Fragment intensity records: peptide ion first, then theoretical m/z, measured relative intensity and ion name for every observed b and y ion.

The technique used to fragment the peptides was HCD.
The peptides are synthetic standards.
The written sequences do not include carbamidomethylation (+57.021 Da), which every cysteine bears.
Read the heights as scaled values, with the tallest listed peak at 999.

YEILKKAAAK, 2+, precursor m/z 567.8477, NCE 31
147.113 180 y1
218.150 120 y2
289.187 50 y3
293.113 999 b2
360.224 130 y4
365.253 50 y7^2
406.197 380 b3
421.795 609 y8^2
486.316 270 y9^2
488.319 240 y5
494.795 20 b9^2
519.281 60 b4
616.414 420 y6
729.498 529 y7
775.471 40 b6
842.582 470 y8
846.508 40 b7
917.545 80 b8
971.625 70 y9
988.583 120 b9

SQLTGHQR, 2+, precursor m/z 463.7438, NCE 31
175.119 350 y1
216.098 809 b2
249.133 20 y4^2
299.656 70 y5^2
303.178 110 y2
329.182 100 b3
356.198 90 y6^2
430.230 20 b4
440.236 110 y3
497.258 390 y4
598.306 959 y5
711.390 999 y6
752.369 50 b7

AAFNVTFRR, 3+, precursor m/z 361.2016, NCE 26
143.081 90 b2
175.119 50 y1
290.172 10 y4^2
339.706 40 y5^2
396.727 220 y6^2
470.262 999 y7^2
505.780 450 y8^2
579.336 20 y4

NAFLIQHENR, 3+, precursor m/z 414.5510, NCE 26
175.119 90 y1
186.087 260 b2
278.135 240 y4^2
289.162 240 y2
333.156 380 b3
342.165 190 y5^2
398.707 989 y6^2
418.204 280 y3
446.240 20 b4
455.249 999 y7^2
528.783 749 y8^2
555.263 709 y4
564.301 200 y9^2
683.322 659 y5
796.406 400 y6
909.490 70 y7

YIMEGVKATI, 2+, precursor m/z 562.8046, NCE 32
132.102 170 y1
233.150 130 y2
277.155 879 b2
408.195 60 b3
424.731 60 y8^2
432.282 589 y4
531.350 80 y5
537.238 20 b4
588.372 450 y6
594.259 20 b5
693.328 20 b6
848.455 999 y8
892.460 80 b8
961.539 80 y9
993.507 60 b9